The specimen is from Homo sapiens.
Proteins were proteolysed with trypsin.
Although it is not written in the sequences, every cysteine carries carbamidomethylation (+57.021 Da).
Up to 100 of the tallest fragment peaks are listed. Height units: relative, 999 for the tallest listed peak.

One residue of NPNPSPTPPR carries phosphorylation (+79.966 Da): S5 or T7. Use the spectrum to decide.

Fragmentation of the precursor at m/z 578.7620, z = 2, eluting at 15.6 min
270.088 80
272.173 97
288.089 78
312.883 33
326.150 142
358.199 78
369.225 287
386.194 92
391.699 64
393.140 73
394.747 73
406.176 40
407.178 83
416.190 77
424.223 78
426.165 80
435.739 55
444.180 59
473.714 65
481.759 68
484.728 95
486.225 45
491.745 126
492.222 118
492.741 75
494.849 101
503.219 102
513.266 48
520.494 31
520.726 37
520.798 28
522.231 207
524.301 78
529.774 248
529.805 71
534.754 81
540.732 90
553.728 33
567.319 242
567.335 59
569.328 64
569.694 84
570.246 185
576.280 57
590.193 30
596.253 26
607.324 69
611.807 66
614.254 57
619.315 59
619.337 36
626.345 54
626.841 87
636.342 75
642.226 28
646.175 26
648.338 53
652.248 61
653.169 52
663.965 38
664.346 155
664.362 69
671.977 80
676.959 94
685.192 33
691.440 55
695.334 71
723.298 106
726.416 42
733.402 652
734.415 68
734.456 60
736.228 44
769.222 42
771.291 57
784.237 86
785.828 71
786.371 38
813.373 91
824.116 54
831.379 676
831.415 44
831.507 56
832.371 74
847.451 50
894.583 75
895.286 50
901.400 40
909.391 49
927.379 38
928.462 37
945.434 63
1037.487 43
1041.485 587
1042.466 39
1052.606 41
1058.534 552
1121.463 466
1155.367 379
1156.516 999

For y(5) at 567.319 and b(5) at 590.193, S5 gives a match and placement on T7 gives none. It is on S5, making the peptide NPNPS[+79.9663]PTPPR.

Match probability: 95%
Next best: NPNPSPT[+79.9663]PPR (confidence 5%)
Marked peaks (best match): 272.173 is y(2), 369.225 is y(3), 567.319 is y(5), 831.379 is y(7), 416.190 is y(7)++, 945.434 is y(8), 1042.466 is y(9), 326.150 is b(3), 590.193 is b(5), 636.342 is y(6)-H3PO4, 733.402 is y(7)-H3PO4, 813.373 is y(7)-H2O, 847.451 is y(8)-H3PO4, 424.223 is y(8)-H3PO4++, 406.176 is b(4)-NH3, 492.222 is b(5)-H3PO4, 529.774 is precursor-H3PO4++, 570.246 is precursor-NH3++, 1156.516 is precursor